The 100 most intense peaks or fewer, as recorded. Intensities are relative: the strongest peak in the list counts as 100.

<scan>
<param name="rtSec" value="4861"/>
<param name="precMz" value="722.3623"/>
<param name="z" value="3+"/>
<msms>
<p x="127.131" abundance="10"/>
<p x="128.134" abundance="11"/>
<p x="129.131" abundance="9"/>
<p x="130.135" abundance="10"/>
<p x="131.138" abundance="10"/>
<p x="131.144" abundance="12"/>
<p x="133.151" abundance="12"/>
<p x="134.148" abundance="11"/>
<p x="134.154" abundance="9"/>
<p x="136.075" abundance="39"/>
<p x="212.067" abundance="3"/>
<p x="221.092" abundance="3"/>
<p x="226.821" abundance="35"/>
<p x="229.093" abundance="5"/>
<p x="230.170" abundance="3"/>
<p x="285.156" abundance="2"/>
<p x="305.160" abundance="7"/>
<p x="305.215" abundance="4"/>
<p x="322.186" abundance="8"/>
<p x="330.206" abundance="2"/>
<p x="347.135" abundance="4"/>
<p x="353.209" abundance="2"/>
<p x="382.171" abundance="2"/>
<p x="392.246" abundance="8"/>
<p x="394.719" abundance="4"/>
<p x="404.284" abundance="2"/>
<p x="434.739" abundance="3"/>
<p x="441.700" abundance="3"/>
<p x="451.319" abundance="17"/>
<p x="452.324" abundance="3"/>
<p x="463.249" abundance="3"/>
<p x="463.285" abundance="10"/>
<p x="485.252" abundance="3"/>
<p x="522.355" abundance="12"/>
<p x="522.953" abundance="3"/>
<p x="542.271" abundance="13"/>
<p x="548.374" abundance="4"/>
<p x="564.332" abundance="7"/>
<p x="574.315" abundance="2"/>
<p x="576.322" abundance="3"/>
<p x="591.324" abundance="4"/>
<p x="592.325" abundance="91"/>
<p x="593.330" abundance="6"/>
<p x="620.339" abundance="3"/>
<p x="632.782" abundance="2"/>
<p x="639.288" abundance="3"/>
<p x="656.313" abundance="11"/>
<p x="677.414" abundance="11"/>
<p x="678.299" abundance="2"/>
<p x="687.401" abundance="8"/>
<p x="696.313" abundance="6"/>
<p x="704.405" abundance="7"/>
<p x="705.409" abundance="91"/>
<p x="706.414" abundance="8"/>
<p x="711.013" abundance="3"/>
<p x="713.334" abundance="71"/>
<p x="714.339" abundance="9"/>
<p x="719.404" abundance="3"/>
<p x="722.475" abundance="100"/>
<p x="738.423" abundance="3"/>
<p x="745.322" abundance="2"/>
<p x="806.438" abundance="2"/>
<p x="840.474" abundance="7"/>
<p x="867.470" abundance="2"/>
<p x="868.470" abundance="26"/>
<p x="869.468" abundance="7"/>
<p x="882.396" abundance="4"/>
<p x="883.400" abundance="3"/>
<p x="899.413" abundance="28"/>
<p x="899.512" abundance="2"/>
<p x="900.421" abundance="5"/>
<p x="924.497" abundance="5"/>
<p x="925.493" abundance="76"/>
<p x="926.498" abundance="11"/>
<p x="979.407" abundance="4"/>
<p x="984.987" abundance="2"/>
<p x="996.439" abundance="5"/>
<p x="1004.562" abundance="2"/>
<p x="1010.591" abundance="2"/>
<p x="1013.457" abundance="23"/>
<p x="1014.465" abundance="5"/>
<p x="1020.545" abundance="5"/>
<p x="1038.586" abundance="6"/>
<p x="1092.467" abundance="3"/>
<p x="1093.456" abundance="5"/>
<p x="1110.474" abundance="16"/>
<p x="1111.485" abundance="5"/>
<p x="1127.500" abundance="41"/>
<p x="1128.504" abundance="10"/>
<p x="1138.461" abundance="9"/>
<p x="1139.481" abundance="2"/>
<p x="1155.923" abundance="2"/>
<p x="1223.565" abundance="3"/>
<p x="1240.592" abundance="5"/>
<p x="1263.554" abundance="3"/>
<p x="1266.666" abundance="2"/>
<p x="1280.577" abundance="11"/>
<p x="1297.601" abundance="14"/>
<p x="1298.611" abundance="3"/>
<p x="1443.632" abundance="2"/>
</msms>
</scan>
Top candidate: [TMTpro]-SAELYGINNWGNGYFR
Match confidence: secure, 99%
PTMs: a TMTpro tag on the N-terminus | Formula: C93[13C]7H142N24[15N]2O28 | Theoretical neutral mass: 2164.0662 Da | Share of listed intensity explained: 75% | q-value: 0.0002 | Protein: Biosynthetic arginine decarboxylase (speA, Q6MQU4) | Organism: Bdellovibrio bacteriovorus | Measured neutral mass: 2164.065 Da
What each peak is: 127.131 = tag reporter, 128.134 = tag reporter, 129.131 = tag reporter, 130.135 = tag reporter, 131.138 = tag reporter, 131.144 = tag reporter, 133.151 = tag reporter, 134.148 = tag reporter, 134.154 = tag reporter, 136.075 = immonium Y, 221.092 = int YG, 229.093 = int NN, 285.156 = int GIN, 305.160 = y2-NH3, 305.215 = cleaved tag, 322.186 = y2, 392.246 = b1, 441.700 = y7-NH3++, 463.285 = b2, 485.252 = y3, 542.271 = y4, 564.332 = a3, 574.315 = b3-H2O, 592.325 = b3, 593.330 = b3 iso1, 639.288 = y5-NH3, 656.313 = y5, 677.414 = a4, 687.401 = b4-H2O, 696.313 = y6-NH3, 705.409 = b4, 706.414 = b4 iso1, 713.334 = y6, 714.339 = y6 iso1, 840.474 = a5, 868.470 = b5, 869.468 = b5 iso1, 882.396 = y7-NH3, 883.400 = y7-NH3 iso1, 899.413 = y7, 900.421 = y7 iso1, 925.493 = b6, 926.498 = b6 iso1, 996.439 = y8-NH3, 1013.457 = y8, 1014.465 = y8 iso1, 1038.586 = b7, 1110.474 = y9-NH3, 1111.485 = y9-NH3 iso1, 1127.500 = y9, 1128.504 = y9 iso1, 1223.565 = y10-NH3, 1240.592 = y10, 1266.666 = b9, 1280.577 = y11-NH3, 1297.601 = y11, 1298.611 = y11 iso1, 1443.632 = y12-NH3

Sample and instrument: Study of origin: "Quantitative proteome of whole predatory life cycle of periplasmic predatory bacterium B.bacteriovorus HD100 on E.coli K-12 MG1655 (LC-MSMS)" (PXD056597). Species of origin: Bdellovibrio bacteriovorus HD100. Experimental condition: strain: HD100 and K-12 MG1655; material: cell pellet; genotype: wild type; medium: Ca/HEPES buffer. Enzyme: trypsin. Analysis was carried out on Orbitrap Fusion Lumos.